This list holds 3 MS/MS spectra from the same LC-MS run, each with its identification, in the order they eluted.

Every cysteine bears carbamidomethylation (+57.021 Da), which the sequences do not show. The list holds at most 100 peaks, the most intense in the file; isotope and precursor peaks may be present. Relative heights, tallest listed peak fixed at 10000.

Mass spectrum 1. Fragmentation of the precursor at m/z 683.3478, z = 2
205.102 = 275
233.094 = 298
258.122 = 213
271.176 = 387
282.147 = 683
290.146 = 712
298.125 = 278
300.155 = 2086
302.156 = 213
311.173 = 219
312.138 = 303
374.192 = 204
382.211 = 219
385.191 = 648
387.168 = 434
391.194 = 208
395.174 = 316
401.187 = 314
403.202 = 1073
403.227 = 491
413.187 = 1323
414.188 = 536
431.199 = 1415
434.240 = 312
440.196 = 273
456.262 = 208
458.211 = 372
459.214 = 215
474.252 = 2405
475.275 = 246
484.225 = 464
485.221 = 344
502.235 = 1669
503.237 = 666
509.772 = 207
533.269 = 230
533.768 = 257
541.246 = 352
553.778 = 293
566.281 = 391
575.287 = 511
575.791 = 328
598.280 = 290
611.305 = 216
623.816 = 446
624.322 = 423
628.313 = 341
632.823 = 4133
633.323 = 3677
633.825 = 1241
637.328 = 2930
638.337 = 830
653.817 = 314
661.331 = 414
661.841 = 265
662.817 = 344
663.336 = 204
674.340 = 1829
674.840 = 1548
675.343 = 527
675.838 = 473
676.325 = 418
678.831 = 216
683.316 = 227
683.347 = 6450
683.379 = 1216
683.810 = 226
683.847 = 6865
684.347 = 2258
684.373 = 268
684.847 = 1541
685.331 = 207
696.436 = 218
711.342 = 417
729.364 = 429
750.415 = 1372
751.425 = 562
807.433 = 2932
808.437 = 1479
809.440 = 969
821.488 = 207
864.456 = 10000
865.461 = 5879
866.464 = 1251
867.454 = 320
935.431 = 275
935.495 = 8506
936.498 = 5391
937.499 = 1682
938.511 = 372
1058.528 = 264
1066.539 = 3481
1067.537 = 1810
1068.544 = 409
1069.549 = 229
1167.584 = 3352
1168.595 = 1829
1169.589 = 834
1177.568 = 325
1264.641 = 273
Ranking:
* TPTMAGGLYAIDR: firm, 99%
Explained intensity: 86%
Labelled peaks: int. TM-CO at 205.10, int. TM at 233.09, b3-H2O+ at 282.15, y2+ at 290.15, b3+ at 300.16, int. PTMA at 401.19, a4+ at 403.20, y3+ at 403.23, b4-H2O+ at 413.19, b4-H2O+ iso1 at 414.19, b4+ at 431.20, y4-H2O+ at 456.26, b5-H2O+ at 484.23, b5+ at 502.24, b5+ iso1 at 503.24, y10++ at 533.77, b6-H2O+ at 541.25, y11-H2O++ at 575.29, y11-H2O++ iso1 at 575.79, y12-H2O++ at 623.82, y12-H2O++ iso1 at 624.32, y12++ at 632.82, y12++ iso1 at 633.32, y12++ iso2 at 633.83, y5+ at 637.33, y5+ iso1 at 638.34, precursor-H2O++ at 674.34, precursor-H2O++ iso1 at 674.84, precursor-H2O++ iso2 at 675.34, precursor-H2O++ iso3 at 675.84, precursor++ at 683.35, precursor++ iso1 at 683.85, precursor++ iso2 at 684.35, precursor++ iso3 at 684.85, b8-H2O+ at 711.34, b8+ at 729.36, y6+ at 750.42, y7+ at 807.43, y7+ iso1 at 808.44, y7+ iso2 at 809.44, y8+ at 864.46, y8+ iso1 at 865.46, y8+ iso2 at 866.46, y9+ at 935.50, y9+ iso1 at 936.50, y9+ iso2 at 937.50, b11-H2O+ at 1058.53, y10+ at 1066.54, y10+ iso1 at 1067.54, y10+ iso2 at 1068.54, y10+ iso3 at 1069.55, y11+ at 1167.58, y11+ iso1 at 1168.60, y11+ iso2 at 1169.59, y12+ at 1264.64

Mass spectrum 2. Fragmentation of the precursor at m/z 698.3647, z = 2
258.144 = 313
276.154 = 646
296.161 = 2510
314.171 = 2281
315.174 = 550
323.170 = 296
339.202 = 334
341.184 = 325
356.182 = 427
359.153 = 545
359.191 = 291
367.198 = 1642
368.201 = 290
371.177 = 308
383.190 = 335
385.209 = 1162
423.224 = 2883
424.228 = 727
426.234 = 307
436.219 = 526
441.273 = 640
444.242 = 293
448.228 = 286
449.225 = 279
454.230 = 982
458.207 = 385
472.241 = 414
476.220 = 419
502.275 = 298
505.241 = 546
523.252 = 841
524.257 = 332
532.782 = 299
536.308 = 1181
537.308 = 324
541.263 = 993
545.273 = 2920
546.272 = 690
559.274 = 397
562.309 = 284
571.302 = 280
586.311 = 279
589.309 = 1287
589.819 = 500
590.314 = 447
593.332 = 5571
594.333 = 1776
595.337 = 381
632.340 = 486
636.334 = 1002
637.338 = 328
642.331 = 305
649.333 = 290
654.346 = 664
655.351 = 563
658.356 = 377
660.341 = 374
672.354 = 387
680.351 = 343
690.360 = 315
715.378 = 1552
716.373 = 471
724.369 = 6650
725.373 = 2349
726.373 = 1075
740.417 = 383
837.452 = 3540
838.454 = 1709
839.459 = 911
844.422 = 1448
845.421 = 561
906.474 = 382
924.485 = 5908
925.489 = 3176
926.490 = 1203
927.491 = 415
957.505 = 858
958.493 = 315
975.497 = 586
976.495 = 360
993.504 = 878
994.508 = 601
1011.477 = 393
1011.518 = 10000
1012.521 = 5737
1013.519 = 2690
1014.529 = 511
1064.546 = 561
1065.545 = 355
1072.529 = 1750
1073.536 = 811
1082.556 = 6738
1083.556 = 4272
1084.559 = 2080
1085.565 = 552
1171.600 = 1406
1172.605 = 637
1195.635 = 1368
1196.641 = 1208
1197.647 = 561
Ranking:
* EALASSLMGLFEK: firm, 99%
Explained intensity: 77%
Labelled peaks: y2-H2O+ at 258.14, y2+ at 276.15, b3-H2O+ at 296.16, b3+ at 314.17, b3+ iso1 at 315.17, int. LASS at 359.19, b4-H2O+ at 367.20, b4-H2O+ iso1 at 368.20, b4+ at 385.21, y3+ at 423.22, y3+ iso1 at 424.23, a5+ at 444.24, int. MGLF at 449.23, b5-H2O+ at 454.23, b5+ at 472.24, y10-H2O++ at 532.78, y4+ at 536.31, y4+ iso1 at 537.31, b6-H2O+ at 541.26, b6+ at 559.27, y11-NH3++ at 589.82, y5+ at 593.33, y5+ iso1 at 594.33, y5+ iso2 at 595.34, b7-H2O+ at 654.35, b7-H2O+ iso1 at 655.35, b7+ at 672.35, y6+ at 724.37, y6+ iso1 at 725.37, y6+ iso2 at 726.37, y7+ at 837.45, y7+ iso1 at 838.45, y7+ iso2 at 839.46, y8-H2O+ at 906.47, y8+ at 924.49, y8+ iso1 at 925.49, y8+ iso2 at 926.49, y8+ iso3 at 927.49, y9-H2O+ at 993.50, y9-H2O+ iso1 at 994.51, y9+ at 1011.52, y9+ iso1 at 1012.52, y9+ iso2 at 1013.52, y9+ iso3 at 1014.53, y10-H2O+ at 1064.55, y10-H2O+ iso1 at 1065.55, y10+ at 1082.56, y10+ iso1 at 1083.56, y10+ iso2 at 1084.56, y10+ iso3 at 1085.57, y11+ at 1195.64, y11+ iso1 at 1196.64, y11+ iso2 at 1197.65

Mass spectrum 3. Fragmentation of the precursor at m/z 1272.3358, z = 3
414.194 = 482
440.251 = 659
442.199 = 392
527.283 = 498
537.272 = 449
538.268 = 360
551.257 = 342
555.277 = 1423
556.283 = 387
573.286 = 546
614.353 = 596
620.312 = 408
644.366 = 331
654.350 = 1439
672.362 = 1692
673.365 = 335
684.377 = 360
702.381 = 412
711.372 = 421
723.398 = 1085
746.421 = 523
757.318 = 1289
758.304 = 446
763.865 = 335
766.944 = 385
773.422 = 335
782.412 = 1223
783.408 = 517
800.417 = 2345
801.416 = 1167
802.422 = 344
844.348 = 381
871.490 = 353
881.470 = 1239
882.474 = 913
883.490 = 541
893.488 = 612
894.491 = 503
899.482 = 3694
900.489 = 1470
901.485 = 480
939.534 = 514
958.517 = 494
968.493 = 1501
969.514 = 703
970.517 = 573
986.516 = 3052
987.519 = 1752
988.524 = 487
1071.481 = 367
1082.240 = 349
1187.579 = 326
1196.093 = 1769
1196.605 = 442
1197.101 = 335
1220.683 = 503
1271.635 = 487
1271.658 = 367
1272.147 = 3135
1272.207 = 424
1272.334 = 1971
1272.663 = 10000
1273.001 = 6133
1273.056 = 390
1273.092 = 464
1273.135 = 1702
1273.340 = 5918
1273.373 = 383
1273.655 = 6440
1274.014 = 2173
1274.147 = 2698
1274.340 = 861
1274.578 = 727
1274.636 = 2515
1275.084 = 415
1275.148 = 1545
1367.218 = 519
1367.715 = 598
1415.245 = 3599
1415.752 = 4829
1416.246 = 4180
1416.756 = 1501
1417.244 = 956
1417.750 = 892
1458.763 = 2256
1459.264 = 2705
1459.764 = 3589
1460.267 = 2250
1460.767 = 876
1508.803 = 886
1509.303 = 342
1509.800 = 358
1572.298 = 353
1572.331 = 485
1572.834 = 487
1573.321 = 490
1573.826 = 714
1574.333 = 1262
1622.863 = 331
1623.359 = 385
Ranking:
* EGSVSIVGAVSPPGGDFADPVTAATLSIVQVFWGLDKK: good, 90%
Explained intensity: 45%
Labelled peaks: int. PVTAA at 440.25, b5-H2O+ at 442.20, b6-H2O+ at 555.28, b6-H2O+ iso1 at 556.28, b6+ at 573.29, a7+ at 644.37, b7-H2O+ at 654.35, b7+ at 672.36, b7+ iso1 at 673.37, b8-H2O+ at 711.37, y6+ at 746.42, y13++ at 766.94, b9-H2O+ at 782.41, b9+ at 800.42, b9+ iso1 at 801.42, b9+ iso2 at 802.42, a10+ at 871.49, b10-H2O+ at 881.47, b10-H2O+ iso1 at 882.47, y7+ at 893.49, y7+ iso1 at 894.49, b10+ at 899.48, b10+ iso1 at 900.49, b10+ iso2 at 901.49, a11+ at 958.52, b11-H2O+ at 968.49, b11+ at 986.52, b11+ iso1 at 987.52, b11+ iso2 at 988.52, precursor+++ at 1272.33, y27++ at 1415.25, y27++ iso1 at 1415.75, y27++ iso2 at 1416.25, y27++ iso3 at 1416.76, y28++ at 1458.76, y28++ iso1 at 1459.26, y28++ iso2 at 1459.76, y28++ iso3 at 1460.27, y31++ at 1572.33, y31++ iso1 at 1572.83

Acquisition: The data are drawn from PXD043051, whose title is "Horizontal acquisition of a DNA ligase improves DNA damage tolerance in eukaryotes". The specimen is from Adineta vaga. Experimental condition: material: whole animal soluble protein extract. Proteins were digested with trypsin. Spectra from timsTOF Pro.